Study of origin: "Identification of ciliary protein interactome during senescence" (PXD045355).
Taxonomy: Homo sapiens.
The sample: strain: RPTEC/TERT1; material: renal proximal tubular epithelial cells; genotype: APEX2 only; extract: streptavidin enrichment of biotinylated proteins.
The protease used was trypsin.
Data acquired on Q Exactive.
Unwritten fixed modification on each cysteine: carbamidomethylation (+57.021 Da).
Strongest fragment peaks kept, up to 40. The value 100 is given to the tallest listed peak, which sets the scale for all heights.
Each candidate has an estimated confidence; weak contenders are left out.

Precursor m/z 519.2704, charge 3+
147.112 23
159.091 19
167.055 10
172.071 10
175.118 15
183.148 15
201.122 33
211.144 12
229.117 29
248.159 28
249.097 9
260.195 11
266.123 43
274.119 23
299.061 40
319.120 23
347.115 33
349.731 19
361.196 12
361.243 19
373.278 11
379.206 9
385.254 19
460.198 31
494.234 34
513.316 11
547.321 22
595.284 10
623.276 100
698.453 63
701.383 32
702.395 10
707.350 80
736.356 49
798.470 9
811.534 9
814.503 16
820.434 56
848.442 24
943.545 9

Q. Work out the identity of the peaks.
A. y1 +K = 147.112, y2 +T = 248.159, y3 +L = 361.243, y4 +W = 547.321, y5 +C = 707.350, y6 +I = 820.434, b2 +HQ = 266.123, b3 +L = 379.206, b4 +D = 494.234, b5 +E = 623.276, b6 +I = 736.356, b2-NH3 = 249.097, b3-H2O = 361.196, a5 = 595.284, internal LD-CO = 201.122, internal LD = 229.117, internal IC = 274.119, internal CW-CO = 319.120, internal CW = 347.115, internal ICW = 460.198, imm. W = 159.091

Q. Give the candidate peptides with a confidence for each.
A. HQLDEIICWLTK
Reliability: confident, 99%
Not ruled out: nothing close

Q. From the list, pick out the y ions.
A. y1, y2, y3, y4, y5 and y6.

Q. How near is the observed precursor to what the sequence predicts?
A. Calculation gives m/z 519.2694, hence an error of +1.9 ppm.

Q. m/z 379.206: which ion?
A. What appears at m/z 379.206 is b3, namely the first 3 residues (HQL), charge 1+.

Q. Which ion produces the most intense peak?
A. The ion b5 accounts for m/z 623.276: the first 5 residues (HQLDE), charge 1+.